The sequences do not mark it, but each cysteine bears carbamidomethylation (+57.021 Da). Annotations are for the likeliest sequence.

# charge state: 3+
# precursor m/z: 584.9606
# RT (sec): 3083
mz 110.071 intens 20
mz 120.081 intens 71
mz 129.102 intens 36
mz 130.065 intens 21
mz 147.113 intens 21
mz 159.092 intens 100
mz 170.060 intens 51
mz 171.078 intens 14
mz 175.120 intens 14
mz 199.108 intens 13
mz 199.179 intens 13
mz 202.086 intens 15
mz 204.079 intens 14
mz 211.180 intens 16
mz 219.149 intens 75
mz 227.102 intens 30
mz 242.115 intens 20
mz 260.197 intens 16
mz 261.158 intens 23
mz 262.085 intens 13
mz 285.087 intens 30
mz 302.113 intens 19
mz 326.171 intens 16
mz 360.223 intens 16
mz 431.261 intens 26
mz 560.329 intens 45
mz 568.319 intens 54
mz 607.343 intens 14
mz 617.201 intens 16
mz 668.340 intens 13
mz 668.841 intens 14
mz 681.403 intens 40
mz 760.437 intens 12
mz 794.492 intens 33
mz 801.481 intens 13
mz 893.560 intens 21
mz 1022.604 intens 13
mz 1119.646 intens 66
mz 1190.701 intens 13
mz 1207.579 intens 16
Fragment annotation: 147.113: y1; 261.158: y3; 360.223: y4; 431.261: y5; 568.319: y6; 681.403: y7; 794.492: y8; 893.560: y9; 1022.604: y10; 1119.646: y11; 560.329: y11²⁺; 1190.701: y12; 302.113: b2; 129.102: y1-H2O; 199.108: int(PE-CO); 227.102: int(PE); 262.085: int(TC); 326.171: int(PEV); 110.071: immonium H; 159.092: immonium W
Possible identities:
1. WDTCAPEVILHAVGGK 0.99
PTMs: only the fixed ones; Molecular formula: C78H121N21O23S; Calculated mass: 1751.8665 Da; Mass error: -3.7 ppm; Backbone bonds with an ion: 12 of 15; Source protein: 3'(2'),5'-bisphosphate nucleotidase 1 (BPNT1, Q3ZCK3); Observed mass: 1751.860 Da; Order not shown by the fragments: W1-D2, T3-C4

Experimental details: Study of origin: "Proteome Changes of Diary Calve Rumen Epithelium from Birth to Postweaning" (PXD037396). Sample: Bos taurus. The proteins were cleaved with trypsin. Acquisition: HCD on Q Exactive HF.